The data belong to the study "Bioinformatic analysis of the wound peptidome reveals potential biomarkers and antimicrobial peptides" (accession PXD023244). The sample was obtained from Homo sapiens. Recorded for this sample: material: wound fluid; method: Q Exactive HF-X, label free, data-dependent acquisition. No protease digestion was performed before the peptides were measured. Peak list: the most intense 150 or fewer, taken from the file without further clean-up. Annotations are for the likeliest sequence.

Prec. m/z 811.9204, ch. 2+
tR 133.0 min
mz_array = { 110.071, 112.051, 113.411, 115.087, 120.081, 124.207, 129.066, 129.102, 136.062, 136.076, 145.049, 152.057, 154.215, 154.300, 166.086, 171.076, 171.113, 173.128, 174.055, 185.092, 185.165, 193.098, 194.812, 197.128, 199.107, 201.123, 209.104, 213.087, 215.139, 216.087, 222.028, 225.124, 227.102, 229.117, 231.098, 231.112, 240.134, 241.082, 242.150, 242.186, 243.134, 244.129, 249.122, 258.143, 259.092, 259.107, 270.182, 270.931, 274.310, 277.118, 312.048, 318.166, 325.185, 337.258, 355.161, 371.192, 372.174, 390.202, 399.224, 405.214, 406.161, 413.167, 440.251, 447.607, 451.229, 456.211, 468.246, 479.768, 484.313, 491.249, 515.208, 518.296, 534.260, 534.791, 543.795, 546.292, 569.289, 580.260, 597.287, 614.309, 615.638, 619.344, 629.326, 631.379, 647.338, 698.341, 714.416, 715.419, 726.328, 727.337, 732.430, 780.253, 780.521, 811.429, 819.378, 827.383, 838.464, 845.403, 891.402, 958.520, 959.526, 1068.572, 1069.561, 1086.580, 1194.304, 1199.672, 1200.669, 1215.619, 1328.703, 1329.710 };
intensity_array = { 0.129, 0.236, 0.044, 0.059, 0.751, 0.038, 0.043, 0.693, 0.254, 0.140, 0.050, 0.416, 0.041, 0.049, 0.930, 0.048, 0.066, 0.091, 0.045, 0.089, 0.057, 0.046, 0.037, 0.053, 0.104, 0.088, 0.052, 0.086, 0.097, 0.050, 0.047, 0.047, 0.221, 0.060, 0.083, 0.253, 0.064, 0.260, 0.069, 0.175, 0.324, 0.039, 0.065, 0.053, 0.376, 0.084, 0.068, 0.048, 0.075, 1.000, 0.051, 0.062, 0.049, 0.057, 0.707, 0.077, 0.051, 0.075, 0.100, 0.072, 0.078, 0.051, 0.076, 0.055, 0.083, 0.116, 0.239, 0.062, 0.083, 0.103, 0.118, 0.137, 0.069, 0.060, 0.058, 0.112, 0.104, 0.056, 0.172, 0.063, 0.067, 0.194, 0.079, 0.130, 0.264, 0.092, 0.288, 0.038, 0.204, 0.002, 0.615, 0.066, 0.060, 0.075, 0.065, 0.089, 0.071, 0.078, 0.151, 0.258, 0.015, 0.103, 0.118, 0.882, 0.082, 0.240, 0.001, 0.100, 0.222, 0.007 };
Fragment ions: y1 (166.086), y7 (891.402), b2 (242.186), b4 (484.313), b5 (631.379), b6 (732.430), b8 (958.520), b8 2+ (479.768), b9 (1086.580), b9 2+ (543.795), b10 (1199.672), b11 (1328.703), y2-H2O (277.118), y3-H2O (406.161), b3-H2O (337.258), b6-H2O (714.416), b9-H2O (1068.572), b9-NH3 (1069.561), b9-H2O 2+ (534.791), internal-PEQ (355.161), internal-EQI (371.192), internal-IEE (372.174), internal-IEF (390.202), internal-TPEQ (456.211), internal-PEQI (468.246), internal-IEFT (491.249), internal-KIEF (518.296), internal-PEQIE (597.287), internal-PEQIEE (726.328), imm. F (120.081), b6-H2O isotope (715.419), internal-PEQIEE isotope (727.337), b8 isotope (959.526), b10 isotope (1200.669), b11 isotope (1329.710)
Interpretation: IKIEFTPEQIEEF 0.99
Formula: C76H115N15O24
Mass error: +1.4 ppm
Intensity explained: 51%
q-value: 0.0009
Species: Homo sapiens
Measured neutral mass: 1621.826 Da